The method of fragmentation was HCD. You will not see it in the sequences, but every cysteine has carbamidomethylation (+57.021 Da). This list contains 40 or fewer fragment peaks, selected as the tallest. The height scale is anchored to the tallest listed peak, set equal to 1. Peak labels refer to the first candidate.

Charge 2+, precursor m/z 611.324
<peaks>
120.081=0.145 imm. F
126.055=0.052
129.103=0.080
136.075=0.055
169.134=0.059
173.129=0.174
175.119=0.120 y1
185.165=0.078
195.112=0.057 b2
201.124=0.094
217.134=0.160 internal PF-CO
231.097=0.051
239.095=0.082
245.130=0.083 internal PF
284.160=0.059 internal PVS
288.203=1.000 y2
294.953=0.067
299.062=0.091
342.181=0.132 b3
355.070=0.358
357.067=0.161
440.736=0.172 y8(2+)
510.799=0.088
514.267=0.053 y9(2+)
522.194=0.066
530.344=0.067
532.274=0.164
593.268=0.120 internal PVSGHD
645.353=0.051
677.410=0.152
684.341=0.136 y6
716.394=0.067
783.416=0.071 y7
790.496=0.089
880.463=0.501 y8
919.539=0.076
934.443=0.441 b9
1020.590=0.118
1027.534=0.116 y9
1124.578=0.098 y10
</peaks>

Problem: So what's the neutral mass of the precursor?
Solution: 1220.633 Da, found by subtracting 1.00728 from the m/z and multiplying the difference by 2.

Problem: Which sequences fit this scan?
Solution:
1) PPFPVSGHDIR - near certain

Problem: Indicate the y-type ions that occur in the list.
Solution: y1, y2, y6, y7, y8, y9 and y10.